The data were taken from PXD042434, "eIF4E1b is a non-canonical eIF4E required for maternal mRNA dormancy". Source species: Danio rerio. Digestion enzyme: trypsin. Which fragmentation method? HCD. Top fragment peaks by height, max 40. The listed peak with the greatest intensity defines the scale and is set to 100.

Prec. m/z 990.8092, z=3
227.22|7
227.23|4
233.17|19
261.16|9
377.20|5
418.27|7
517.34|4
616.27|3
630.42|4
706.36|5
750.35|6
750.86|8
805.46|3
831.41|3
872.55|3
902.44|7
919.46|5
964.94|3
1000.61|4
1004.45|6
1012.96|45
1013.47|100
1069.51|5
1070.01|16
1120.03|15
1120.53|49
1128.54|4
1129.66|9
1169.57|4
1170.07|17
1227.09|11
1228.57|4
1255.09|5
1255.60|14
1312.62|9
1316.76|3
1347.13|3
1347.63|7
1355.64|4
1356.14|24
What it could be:
#1 FLSNGNVTIPGQQDRDMYVETVEAMR: strong
Modified residues: none
Chemical formula: C126H200N36O43S2
Calculated monoisotopic mass: 2969.4011 Da
Mass error: +1.6 ppm
Backbone bonds with an ion: 10 of 25
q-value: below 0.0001
Source protein: Myosin-9 isoform X1 (myh9b, A0AC58J082)
Position in protein: 307-332
Precursor neutral mass: 2969.406 Da
Residues whose order the peaks leave open: F1-L2, S3-N4, G5-N6, P10-D14, R15-D16, M17-E20, T21-E23, A24-R26
Fragment ions: 233.17 [a2]; 261.16 [b2]; 377.20 [y3]; 616.27 [b6-17]; 706.36 [y6]; 750.35 [y12(2+)]; 750.86 [y12(2+)+i]; 1004.45 [y17-17(2+)]; 1012.96 [y17(2+)]; 1013.47 [y17(2+)+i]; 1069.51 [y18(2+)]; 1120.03 [y19(2+)]; 1169.57 [y20(2+)]; 1228.57 [y10]; 1255.09 [y22(2+)]; 1255.60 [y22(2+)+i]; 1347.13 [y24-17(2+)]; 1347.63 [y24-17(2+)+i]; 1355.64 [y24(2+)]
Probably mixed in: QTAPIHAEAPEFTDM[Oxidation]SVEQEILVTGIK (3+), giving 418.27 [y4]; 517.34 [y5]; 630.42 [y6]; 872.55 [y8]; 919.46 [b9]; 1000.61 [y9]